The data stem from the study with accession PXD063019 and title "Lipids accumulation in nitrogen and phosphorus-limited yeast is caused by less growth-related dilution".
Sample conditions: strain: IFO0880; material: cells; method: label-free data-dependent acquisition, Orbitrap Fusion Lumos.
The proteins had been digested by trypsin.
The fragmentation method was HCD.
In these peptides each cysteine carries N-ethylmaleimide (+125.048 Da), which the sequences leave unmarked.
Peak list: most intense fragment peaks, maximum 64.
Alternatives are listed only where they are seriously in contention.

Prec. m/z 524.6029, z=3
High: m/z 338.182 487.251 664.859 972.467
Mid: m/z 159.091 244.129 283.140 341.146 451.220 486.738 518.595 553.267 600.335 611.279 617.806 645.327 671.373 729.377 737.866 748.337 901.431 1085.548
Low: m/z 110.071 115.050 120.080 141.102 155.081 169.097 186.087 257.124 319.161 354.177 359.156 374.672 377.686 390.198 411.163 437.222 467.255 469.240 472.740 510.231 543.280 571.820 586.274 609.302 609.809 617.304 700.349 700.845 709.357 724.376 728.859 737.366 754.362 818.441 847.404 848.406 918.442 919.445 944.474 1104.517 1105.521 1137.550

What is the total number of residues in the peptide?
It has 15 residues.

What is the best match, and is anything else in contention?
GGEWRPAFALPAGDK, very high

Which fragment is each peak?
{"319.161": "y3", "390.198": "y4", "487.251": "y5", "244.129": "y5^2", "600.335": "y6", "671.373": "y7", "818.441": "y8", "571.820": "y11^2", "664.859": "y12^2", "729.377": "y13^2", "115.050": "b2", "586.274": "b5", "754.362": "b7", "377.686": "b7^2", "901.431": "b8", "451.220": "b8^2", "972.467": "b9", "486.738": "b9^2", "1085.548": "b10", "543.280": "b10^2", "469.240": "y5-H2O", "944.474": "a9", "518.595": "precursor-H2O^3", "141.102": "int. PA-CO", "169.097": "int. PA", "341.146": "int. PAGD", "120.080": "imm F", "159.091": "imm W"}